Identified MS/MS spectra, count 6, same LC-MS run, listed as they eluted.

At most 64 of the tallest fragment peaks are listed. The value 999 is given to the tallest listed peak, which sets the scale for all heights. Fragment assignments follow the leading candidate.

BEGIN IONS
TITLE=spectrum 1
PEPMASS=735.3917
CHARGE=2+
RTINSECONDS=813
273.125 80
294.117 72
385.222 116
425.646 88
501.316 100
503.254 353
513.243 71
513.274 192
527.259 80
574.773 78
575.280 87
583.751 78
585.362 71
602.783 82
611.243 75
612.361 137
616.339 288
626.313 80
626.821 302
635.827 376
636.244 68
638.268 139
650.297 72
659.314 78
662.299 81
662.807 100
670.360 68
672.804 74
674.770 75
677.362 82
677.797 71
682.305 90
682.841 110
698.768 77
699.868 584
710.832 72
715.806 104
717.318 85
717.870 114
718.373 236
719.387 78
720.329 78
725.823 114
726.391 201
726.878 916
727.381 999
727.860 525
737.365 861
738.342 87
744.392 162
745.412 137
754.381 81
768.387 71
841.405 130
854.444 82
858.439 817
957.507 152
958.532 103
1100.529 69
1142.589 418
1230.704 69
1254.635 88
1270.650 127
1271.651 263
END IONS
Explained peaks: 503.254 -> y4, 616.339 -> y5, 744.392 -> y6, 858.439 -> y7, 957.507 -> y8, 1142.589 -> y10, 1270.650 -> y11, 635.827 -> y11^2+, 699.868 -> y12^2+, 385.222 -> b4, 513.274 -> b5, 726.391 -> b7, 854.444 -> b8, 727.381 -> y6-NH3, 841.405 -> y7-NH3, 626.821 -> y11-H2O^2+, 726.878 -> prec-NH3^2+
Peptide matches:
* AKQGQVNQLNVDR 99%
Bond coverage: 9 of 12

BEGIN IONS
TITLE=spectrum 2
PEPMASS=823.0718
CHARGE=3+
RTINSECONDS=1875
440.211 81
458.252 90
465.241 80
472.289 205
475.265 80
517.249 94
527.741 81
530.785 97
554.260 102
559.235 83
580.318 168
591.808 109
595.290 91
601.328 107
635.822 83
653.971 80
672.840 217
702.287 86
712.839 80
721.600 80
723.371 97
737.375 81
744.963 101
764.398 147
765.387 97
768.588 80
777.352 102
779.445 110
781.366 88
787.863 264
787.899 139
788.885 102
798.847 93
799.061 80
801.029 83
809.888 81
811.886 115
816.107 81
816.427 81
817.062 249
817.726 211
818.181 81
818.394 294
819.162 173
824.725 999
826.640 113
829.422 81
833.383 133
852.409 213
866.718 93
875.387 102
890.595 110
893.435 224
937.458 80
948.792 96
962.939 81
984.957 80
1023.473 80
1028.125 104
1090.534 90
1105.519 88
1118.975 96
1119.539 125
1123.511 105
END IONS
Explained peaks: 472.289 -> y4, 601.328 -> y5, 764.398 -> y6, 893.435 -> y7, 1123.511 -> y9, 777.352 -> y13^2+, 1119.539 -> y19^2+, 672.840 -> b12^2+, 723.371 -> b13^2+, 787.899 -> b14^2+, 852.409 -> b15^2+, 1105.519 -> y9-H2O, 818.394 -> y14-NH3^2+, 817.062 -> prec-H2O^3+
Peptide matches:
* KTDNDKLVMLGETEEYEPLSR 90%
Bond coverage: 8 of 20

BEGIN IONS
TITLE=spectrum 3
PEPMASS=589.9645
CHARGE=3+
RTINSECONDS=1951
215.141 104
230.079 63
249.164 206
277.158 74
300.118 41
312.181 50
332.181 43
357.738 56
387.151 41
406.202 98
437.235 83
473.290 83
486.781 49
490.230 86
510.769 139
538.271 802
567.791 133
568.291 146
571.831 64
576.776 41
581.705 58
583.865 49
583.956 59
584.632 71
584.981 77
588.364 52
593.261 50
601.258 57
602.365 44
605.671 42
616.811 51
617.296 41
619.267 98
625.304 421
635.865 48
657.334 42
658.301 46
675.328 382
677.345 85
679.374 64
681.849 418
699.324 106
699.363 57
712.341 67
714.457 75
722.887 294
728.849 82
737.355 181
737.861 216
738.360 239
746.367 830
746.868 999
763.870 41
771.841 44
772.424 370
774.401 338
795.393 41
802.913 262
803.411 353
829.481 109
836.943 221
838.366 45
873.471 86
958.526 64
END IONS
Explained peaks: 312.181 -> y2, 538.271 -> y4, 675.328 -> y5, 774.401 -> y6, 873.471 -> y7, 437.235 -> y7^2+, 510.769 -> y8^2+, 567.791 -> y9^2+, 625.304 -> y10^2+, 681.849 -> y11^2+, 746.367 -> y12^2+, 802.913 -> y13^2+, 277.158 -> b2, 406.202 -> b3, 728.849 -> b12^2+, 657.334 -> y5-H2O, 658.301 -> y5-NH3, 737.355 -> y12-H2O^2+, 737.861 -> y12-NH3^2+, 249.164 -> a2, 583.956 -> prec-H2O^3+, 490.230 -> internal-IDNF, 568.291 -> y9^2+ M+1, 738.360 -> y12-NH3^2+ M+1, 746.868 -> y12^2+ M+1, 803.411 -> y13^2+ M+1
Peptide matches:
* YLEIDNFVVHPEHR 99%
Bond coverage: 11 of 13

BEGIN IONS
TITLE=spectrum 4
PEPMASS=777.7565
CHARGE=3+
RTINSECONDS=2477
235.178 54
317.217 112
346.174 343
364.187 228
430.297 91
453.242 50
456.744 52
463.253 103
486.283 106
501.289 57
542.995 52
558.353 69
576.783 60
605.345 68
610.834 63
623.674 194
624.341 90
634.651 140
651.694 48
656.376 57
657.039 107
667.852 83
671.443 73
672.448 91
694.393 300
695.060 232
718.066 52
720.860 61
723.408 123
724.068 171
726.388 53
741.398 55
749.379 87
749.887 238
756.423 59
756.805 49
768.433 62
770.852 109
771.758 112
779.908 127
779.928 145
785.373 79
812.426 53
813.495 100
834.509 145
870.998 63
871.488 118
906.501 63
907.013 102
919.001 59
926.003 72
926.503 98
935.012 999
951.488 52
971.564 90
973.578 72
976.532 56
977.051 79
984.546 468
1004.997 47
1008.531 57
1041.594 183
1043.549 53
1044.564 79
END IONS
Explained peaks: 317.217 -> y3, 430.297 -> y4, 558.353 -> y5, 671.443 -> y6, 834.509 -> y7, 971.564 -> y8, 486.283 -> y8^2+, 906.501 -> y16^2+, 935.012 -> y17^2+, 984.546 -> y18^2+, 694.393 -> y19^3+, 723.408 -> y20^3+, 364.187 -> b3, 463.253 -> b4, 749.379 -> b14^2+, 951.488 -> b17^2+, 1043.549 -> b19^2+, 926.003 -> y17-H2O^2+, 926.503 -> y17-NH3^2+, 346.174 -> b3-H2O, 771.758 -> prec-H2O^3+
Peptide matches:
* YSLVGADGKENLIHYIQLAVK 99%
Bond coverage: 12 of 20

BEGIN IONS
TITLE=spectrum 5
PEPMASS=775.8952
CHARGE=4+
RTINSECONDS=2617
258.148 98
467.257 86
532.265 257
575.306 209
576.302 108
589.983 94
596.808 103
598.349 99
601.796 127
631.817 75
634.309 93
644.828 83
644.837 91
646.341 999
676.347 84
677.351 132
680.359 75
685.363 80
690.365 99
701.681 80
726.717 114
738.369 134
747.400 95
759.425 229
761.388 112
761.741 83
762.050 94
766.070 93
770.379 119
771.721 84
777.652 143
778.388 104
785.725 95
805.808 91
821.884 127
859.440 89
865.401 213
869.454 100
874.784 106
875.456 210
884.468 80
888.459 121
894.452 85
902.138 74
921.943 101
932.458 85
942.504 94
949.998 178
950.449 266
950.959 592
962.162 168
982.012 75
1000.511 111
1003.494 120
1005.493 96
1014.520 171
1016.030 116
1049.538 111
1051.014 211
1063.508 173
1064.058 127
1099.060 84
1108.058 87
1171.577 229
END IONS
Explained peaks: 575.306 -> y5, 646.341 -> y6, 759.425 -> y7, 888.459 -> y8, 1003.494 -> y9, 601.796 -> y11^2+, 874.784 -> y23^3+, 962.162 -> y25^3+, 1000.511 -> y26^3+, 884.468 -> b15^2+, 589.983 -> b15^3+, 949.998 -> b16^2+, 676.347 -> b17^3+, 1049.538 -> b18^2+, 738.369 -> b19^3+, 1171.577 -> b20^2+, 258.148 -> y2-H2O, 875.456 -> b15-H2O^2+, 1005.493 -> b17-NH3^2+
Peptide matches:
* TDYVDLFLLHRPSPLMQADEIAEAVEK 90%
Bond coverage: 11 of 26

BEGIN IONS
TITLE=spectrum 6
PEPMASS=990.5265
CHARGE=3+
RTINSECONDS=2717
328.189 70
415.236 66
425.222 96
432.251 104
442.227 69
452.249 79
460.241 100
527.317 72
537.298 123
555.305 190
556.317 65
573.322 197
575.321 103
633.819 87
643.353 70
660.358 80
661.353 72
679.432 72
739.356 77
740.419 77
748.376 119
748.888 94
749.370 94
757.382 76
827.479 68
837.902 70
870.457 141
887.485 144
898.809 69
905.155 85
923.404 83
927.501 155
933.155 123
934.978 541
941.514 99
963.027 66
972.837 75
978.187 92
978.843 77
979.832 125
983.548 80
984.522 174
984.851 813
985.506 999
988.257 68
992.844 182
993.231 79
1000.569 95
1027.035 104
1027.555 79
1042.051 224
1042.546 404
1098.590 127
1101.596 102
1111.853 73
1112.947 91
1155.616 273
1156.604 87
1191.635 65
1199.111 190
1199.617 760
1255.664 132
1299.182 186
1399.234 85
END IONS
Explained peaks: 575.321 -> y5, 748.376 -> y14^2+, 934.978 -> y17^2+, 985.506 -> y18^2+, 1042.051 -> y19^2+, 1098.590 -> y20^2+, 1155.616 -> y21^2+, 1199.111 -> y22^2+, 1255.664 -> y23^2+, 1299.182 -> y24^2+, 1399.234 -> y26^2+, 460.241 -> b5, 573.322 -> b6, 660.358 -> b7, 887.485 -> b9, 1000.569 -> b10, 1101.596 -> b11, 870.457 -> b16^2+, 1027.035 -> b19^2+, 442.227 -> b5-H2O, 555.305 -> b6-H2O, 757.382 -> b8-NH3, 983.548 -> b10-NH3, 984.522 -> prec-H2O^3+, 984.851 -> prec-NH3^3+, 1042.546 -> y19^2+ M+1
Peptide matches:
* TASLSISNILTPYLHQIAEDGGIESAIR 90%
Bond coverage: 13 of 27

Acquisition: This one is from Flavobacterium sp. F52. Recorded for this sample: strain: DSM2064 (UW101); material: whole cells; medium: minimal A medium with xyloglucan. The digestion used trypsin. Measurements were performed with Orbitrap Fusion as the instrument.